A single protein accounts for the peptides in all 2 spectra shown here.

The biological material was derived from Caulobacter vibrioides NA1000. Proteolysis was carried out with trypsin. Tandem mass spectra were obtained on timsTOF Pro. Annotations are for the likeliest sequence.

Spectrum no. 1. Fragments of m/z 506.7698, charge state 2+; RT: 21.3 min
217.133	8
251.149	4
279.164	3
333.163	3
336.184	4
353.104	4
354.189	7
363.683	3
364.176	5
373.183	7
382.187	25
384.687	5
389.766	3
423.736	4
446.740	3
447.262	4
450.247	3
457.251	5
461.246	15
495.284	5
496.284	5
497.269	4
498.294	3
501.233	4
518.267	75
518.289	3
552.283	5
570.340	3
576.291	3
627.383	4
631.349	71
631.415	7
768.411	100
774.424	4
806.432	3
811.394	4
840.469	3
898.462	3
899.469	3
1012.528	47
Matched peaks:
461.246,y4
518.267,y5
631.349,y6
768.411,y7
382.187,b3
373.183,y3-17
364.176,b3-18
217.133,a2
354.189,a3
1012.528,p
251.149,internal IH
Top candidate: MIHLGANTR
Confidence: high

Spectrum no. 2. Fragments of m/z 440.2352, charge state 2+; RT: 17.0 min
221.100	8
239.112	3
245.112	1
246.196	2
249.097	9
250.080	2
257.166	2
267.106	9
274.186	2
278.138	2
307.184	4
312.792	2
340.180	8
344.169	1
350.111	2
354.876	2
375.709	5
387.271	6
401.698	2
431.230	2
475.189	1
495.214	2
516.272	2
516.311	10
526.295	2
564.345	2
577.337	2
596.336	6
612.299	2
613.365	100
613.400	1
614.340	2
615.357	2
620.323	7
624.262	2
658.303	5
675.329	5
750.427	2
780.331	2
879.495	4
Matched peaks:
274.186,y2
387.271,y3
516.311,y4
613.365,y5
307.184,y5(2+)
750.427,y6
267.106,b2
596.336,y5-17
249.097,b2-18
475.189,b4-18
239.112,a2
431.230,p-18(2+)
Top candidate: EHPELVR
Confidence: high

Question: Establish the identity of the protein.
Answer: ABC transporter-associated protein SufB (sufB, A0A0H3C9H3).

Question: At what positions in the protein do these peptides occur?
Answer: EHPELVR (167-173), MIHLGANTR (355-363).

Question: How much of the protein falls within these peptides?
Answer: 3% of the sequence (16 out of 489 residues).